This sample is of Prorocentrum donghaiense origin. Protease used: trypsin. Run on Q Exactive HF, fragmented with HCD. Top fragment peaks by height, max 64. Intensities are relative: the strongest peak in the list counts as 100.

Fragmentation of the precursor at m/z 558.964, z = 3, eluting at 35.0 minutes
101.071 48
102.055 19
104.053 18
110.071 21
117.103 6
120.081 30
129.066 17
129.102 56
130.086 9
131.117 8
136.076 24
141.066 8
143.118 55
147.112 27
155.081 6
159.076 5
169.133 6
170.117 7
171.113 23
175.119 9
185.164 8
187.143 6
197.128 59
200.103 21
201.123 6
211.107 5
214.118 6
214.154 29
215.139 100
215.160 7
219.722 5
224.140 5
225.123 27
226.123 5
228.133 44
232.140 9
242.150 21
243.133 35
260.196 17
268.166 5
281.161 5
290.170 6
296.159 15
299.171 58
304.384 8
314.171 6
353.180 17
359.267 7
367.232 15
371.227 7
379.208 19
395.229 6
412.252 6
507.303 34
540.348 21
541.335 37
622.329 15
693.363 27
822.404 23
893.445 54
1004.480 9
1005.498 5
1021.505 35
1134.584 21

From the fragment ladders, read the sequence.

The precursor appears at m/z 558.964 with charge 3+; its neutral mass is 1673.870 Da.

Beginning at water plus a proton (19.018), read the y ions from the C-terminus:
y1 175.119: +156.101 = R
y2 232.140: +57.021 = G
y3 379.208: +147.068 = F
y4 507.303: +128.095 = K
y5 622.329: +115.026 = D
y6 693.363: +71.034 = A
y7 822.404: +129.041 = E
y8 893.445: +71.041 = A
y9 1021.505: +128.060 = Q
y10 1134.584: +113.079 = L/I
Mass difference, last y ion to MH+: 540.29 = residues not identified by this step

Starting from a proton (1.007), the b series reads from the N-terminus:
b2 243.133: +242.126 = maybe E + L/I, or K + N; order not shown
b3 314.171: +71.038 = A

From b 314.171, y 1134.584 and the neutral mass: 227.13 = maybe A + R, or L/I + N, or Q + V; order not shown

From these steps alone: [242.126 Da]A[227.13 Da]LQAEADKFGR. Leu and Ile weigh the same, so both are written L.

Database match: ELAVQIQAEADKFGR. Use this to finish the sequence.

EL accounts for the 242.126 gap (calc. 242.127).
VQ accounts for the 227.13 gap (calc. 227.127).
Peptide mass: 1673.874 Da (calculated).

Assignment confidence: 99%
Fragment assignments: {"101.071": "Q immonium", "102.055": "a1", "120.081": "F immonium", "175.119": "y1", "215.139": "a2", "225.123": "b2-H2O", "232.140": "y2", "243.133": "b2", "296.159": "b3-H2O", "299.171": "internal-AVQ", "314.171": "b3", "379.208": "y3", "395.229": "b4-H2O", "412.252": "internal-LAVQ", "507.303": "y4", "622.329": "y5", "693.363": "y6", "822.404": "y7", "893.445": "y8", "1004.480": "y9-NH3", "1021.505": "y9", "1134.584": "y10"}